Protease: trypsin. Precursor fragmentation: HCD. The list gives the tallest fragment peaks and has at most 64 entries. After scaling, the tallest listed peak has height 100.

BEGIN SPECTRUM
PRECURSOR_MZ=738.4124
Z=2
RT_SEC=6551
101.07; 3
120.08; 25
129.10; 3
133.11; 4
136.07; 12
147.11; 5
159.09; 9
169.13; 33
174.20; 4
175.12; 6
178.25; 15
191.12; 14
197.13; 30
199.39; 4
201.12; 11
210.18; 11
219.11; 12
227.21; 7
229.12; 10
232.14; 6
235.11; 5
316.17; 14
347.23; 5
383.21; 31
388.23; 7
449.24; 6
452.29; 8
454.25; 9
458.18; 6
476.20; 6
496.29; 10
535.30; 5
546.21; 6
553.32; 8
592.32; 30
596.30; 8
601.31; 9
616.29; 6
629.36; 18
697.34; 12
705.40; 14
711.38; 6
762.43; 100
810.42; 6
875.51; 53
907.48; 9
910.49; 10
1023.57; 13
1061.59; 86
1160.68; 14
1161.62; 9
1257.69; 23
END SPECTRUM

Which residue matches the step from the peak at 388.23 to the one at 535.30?
Gap of 147.07 observed, consistent with residue mass 147.07 for phenylalanine (F).

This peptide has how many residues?
Peptide length = 14 residues.

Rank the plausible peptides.
AFPVWLGIGFGVGR
Probability correct: 99%
Other possibilities: nothing close

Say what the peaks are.
* 120.08 = F immonium
* 159.09 = W immonium
* 169.13 = PV-CO internal
* 175.12 = y1
* 191.12 = a2
* 197.13 = PV internal
* 219.11 = b2
* 232.14 = y2
* 316.17 = b3
* 383.21 = PVW internal
* 388.23 = y4
* 496.29 = PVWL internal
* 535.30 = y5
* 592.32 = y6
* 601.31 = b5
* 629.36 = y12++
* 705.40 = y7
* 762.43 = y8
* 875.51 = y9
* 1061.59 = y10
* 1160.68 = y11
* 1257.69 = y12

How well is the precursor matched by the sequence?
Calculated m/z: 738.4115; error: +1.2 ppm.

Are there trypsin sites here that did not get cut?
The peptide contains none.

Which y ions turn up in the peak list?
y1, y2, y4, y5, y6, y7, y8, y9, y10, y11 and y12.

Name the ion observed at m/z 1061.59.
m/z 1061.59 represents y10, namely the last 10 residues (WLGIGFGVGR), charge 1+.